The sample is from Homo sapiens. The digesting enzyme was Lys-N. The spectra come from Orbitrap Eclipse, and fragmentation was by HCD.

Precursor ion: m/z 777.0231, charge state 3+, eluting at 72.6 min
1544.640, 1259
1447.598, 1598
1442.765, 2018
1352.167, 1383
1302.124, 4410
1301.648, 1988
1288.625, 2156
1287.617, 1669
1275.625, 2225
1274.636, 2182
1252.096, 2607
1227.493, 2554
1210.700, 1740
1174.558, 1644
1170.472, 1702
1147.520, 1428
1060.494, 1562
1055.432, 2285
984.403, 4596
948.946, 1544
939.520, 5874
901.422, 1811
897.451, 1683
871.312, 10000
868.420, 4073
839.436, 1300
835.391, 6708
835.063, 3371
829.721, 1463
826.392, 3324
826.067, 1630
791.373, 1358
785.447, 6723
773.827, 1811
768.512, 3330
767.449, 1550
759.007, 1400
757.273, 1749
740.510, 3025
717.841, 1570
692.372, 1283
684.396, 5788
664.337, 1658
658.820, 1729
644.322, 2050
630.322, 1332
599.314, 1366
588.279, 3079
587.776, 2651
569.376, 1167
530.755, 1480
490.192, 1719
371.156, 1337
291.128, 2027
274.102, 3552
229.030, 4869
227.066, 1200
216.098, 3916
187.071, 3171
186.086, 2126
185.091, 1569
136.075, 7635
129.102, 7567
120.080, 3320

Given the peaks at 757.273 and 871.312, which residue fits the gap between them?
The gap equals 114.039 and corresponds to asparagine (N), which has a residue mass of 114.043.

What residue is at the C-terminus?
F, phenylalanine.

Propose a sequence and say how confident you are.
RLTVVDTPGYGDAINC(+57.02)RDC(+57.02)F
Match confidence: very high
Not ruled out: nothing close

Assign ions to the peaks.
| m/z | ion |
|---|---|
| 120.080 | F immonium |
| 136.075 | Y immonium |
| 371.156 | internal DTPG |
| 490.192 | internal PGYGD |
| 569.376 | b(5) |
| 664.337 | b(13)-H2O++ |
| 684.396 | b(6) |
| 757.273 | y(5) |
| 767.449 | b(7)-H2O |
| 785.447 | b(7) |
| 871.312 | y(6) |
| 939.520 | b(9) |
| 984.403 | y(7) |
| 1055.432 | y(8) |
| 1170.472 | y(9) |
| 1227.493 | y(10) |
| 1274.636 | b(12) |
| 1447.598 | y(12) |
| 1544.640 | y(13) |

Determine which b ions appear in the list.
b5, b6, b7, b9 and b12.

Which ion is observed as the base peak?
The annotation at m/z 871.312 is y(6), which stands for the last 6 residues (NCRDCF), charge 1+.

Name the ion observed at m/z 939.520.
Ion b(9) is the peak at m/z 939.520: the first 9 residues (RLTVVDTPG), charge 1+.